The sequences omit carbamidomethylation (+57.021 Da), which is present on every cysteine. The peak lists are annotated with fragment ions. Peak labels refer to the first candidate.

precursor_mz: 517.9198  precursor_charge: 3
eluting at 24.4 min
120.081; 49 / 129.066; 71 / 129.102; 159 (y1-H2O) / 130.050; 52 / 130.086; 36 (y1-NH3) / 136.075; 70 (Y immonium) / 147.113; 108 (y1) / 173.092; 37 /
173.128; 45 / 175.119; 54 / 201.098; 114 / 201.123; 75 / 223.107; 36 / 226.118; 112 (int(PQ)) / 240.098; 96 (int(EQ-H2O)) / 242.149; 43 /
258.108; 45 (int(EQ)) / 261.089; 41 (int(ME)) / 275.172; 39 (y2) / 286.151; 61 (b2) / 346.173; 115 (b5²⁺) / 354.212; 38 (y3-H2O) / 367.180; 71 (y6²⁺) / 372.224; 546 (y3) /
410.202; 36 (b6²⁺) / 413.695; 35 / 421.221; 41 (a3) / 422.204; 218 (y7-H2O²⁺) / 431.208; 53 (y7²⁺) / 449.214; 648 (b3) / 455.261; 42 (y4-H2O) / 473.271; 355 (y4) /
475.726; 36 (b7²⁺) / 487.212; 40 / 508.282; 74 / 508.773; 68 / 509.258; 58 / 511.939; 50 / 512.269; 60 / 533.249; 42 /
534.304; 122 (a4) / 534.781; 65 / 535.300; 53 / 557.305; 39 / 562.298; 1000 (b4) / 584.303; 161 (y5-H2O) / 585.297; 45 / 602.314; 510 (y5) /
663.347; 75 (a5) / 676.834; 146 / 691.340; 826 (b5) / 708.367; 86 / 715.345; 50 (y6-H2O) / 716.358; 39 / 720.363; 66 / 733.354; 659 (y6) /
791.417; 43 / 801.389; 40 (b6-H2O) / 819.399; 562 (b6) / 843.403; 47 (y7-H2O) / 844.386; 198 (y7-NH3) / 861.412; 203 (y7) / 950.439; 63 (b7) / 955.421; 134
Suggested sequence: REYLEQMETPQK
P(correct): 99%
Modified residues: none
Molecular formula: C66H106N18O23S
Calculated monoisotopic mass: 1550.7399 Da
Explained intensity: 81%
Bond coverage: 10 of 11
Measured neutral mass: 1550.738 Da

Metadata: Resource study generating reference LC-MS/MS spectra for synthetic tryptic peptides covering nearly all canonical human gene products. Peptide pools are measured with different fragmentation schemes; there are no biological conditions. Recorded for this sample: run type: standard. Fragmentation | HCD. The sample consists of synthetic peptides.